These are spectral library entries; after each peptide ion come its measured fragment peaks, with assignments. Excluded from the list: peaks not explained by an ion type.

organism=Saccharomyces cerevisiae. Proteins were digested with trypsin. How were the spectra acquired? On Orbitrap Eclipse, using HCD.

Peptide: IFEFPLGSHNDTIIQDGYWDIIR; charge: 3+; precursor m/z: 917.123
159.091/12 [immonium W]
175.118/15 [y1]
233.164/94 [a2]
249.123/11 [internal FE-CO]
261.159/77 [b2]
277.117/24 [internal FE]
288.202/11 [y2]
390.201/58 [b3]
401.287/24 [y3]
424.186/17 [internal FEF]
516.311/21 [y4]
574.274/9 [y9-H2O^2+]
702.390/41 [y5]
865.456/14 [y6]
922.477/93 [y7]
929.958/16 [y15^2+]
1037.500/100 [y8]
1098.051/15 [y19-H2O^2+]
1098.529/21 [y19-NH3^2+]
1107.056/76 [y19^2+]
1148.538/26 [y9-NH3]
1165.559/86 [y9]
1180.592/32 [y20^2+]
1236.608/19 [y21-NH3^2+]
1245.106/32 [y21^2+]
1278.644/65 [y10]
1318.624/12 [y22^2+]
1358.647/23 [b12]
1391.716/11 [y11]
1471.700/19 [b13]
1492.762/12 [y12]
Assignment confidence: 0.99

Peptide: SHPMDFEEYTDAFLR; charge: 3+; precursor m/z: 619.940
175.118/46 [y1]
225.097/56 [b2]
288.204/22 [y2]
435.271/54 [y3]
491.190/25 [internal PMDF]
506.307/100 [y4]
568.215/33 [b5]
715.281/35 [b6]
749.273/37 [internal PMDFEE]
844.325/60 [b7]
885.441/83 [y7]
973.370/89 [b8]
996.469/30 [y8-H2O]
1014.481/44 [y8]
1136.423/25 [b9]
Assignment confidence: 0.99

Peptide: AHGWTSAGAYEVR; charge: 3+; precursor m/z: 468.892
175.118/36 [y1]
209.102/20 [b2]
266.125/11 [b3]
274.186/49 [y2]
283.649/18 [y4^2+]
403.227/41 [y3]
452.199/10 [b4]
535.234/11 [b5-H2O]
566.291/90 [y4]
622.272/28 [b6-H2O]
640.286/13 [b6]
694.349/100 [y6]
765.396/37 [y7]
768.340/22 [b8]
839.377/12 [b9]
Assignment confidence: 0.99